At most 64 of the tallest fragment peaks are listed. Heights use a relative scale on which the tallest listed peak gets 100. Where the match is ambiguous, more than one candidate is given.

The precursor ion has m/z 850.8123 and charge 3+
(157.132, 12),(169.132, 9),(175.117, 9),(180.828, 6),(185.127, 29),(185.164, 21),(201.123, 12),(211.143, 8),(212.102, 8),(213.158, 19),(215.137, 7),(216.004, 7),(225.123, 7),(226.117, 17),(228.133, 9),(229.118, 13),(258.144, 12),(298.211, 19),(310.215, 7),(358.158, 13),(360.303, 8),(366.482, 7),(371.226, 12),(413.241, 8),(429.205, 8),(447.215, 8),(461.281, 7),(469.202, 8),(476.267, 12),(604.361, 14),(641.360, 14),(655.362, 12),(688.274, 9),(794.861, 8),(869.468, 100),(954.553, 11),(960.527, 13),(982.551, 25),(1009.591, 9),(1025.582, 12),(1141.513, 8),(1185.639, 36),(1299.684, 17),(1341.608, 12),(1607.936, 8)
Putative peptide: LAIVEELKELINPQENIKDTLK
Match confidence: good, 90%
Not ruled out: n/a
Modifications: none; Elemental formula: C114H196N28O37; Intensity explained: 33%; Cleavages seen: 9 of 21; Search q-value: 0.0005; Protein: Chromosome segregation protein (Fjoh_2587, A5FGQ3); Position in protein: 188-209; Species: Flavobacterium johnsoniae
Identified fragments: a2 157.132, b2 185.127, b3 298.211, int VEE 358.158, int ELK 371.226, int NPQE 469.202, y4 476.267, y5 604.361, b6 655.362, y8 960.527, b9 1025.582, y10 1185.639, y11 1299.684

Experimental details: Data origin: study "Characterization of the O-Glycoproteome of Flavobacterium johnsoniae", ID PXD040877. The biological material was derived from Flavobacterium johnsoniae UW101. Digestion was done with trypsin. Mass spectrometer: Orbitrap Fusion Lumos.